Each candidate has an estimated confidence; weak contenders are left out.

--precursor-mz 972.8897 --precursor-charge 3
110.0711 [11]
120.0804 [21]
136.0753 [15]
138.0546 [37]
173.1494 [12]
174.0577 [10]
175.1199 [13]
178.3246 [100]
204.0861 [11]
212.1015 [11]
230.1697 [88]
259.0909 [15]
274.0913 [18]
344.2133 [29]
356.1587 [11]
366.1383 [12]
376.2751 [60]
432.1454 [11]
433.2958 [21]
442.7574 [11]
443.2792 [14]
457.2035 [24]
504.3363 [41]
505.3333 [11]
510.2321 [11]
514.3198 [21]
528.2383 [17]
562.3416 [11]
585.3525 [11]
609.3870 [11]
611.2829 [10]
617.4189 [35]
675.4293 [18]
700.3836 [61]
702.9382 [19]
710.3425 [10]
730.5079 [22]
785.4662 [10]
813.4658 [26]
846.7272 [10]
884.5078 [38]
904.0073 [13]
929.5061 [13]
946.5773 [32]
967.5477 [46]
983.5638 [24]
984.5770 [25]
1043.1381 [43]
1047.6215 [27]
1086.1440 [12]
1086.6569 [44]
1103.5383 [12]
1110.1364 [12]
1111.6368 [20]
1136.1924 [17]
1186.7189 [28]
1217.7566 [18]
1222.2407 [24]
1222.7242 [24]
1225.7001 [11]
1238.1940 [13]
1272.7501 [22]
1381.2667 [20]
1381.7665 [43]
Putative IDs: {"[TMT6plex]-NVAADIAVQLC[Carbamidomethyl]ESVANK[TMT6plex]LEGK[TMT6plex]": 0.99}
Monoisotopic mass: 2915.6359 Da | Precursor mass error: +3.9 ppm | Explained intensity: 35% | Cleavages seen: 14 of 20 | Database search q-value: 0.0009 | Observed mass: 2915.647 Da | Stretches of unproven order: L10-V14, A15-K17
Annotation: 230.17: cleaved tag, 344.21: b1+, 376.28: y1+, 433.30: y2+, 443.28: b2+, 514.32: b3+, 562.34: y3+, 585.35: b4+, 609.39: y7++, 675.43: y4+, 700.38: b5+, 813.47: b6+, 884.51: b7+, 967.55: y13++, 983.56: b8+, 1111.64: b9+, 1217.76: y7+

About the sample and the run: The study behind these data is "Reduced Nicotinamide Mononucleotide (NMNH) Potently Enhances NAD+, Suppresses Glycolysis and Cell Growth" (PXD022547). The sample comes from Homo sapiens. Digestion of the proteins employed trypsin. For these measurements the instrument was Orbitrap Fusion Lumos and fragmentation was done by HCD.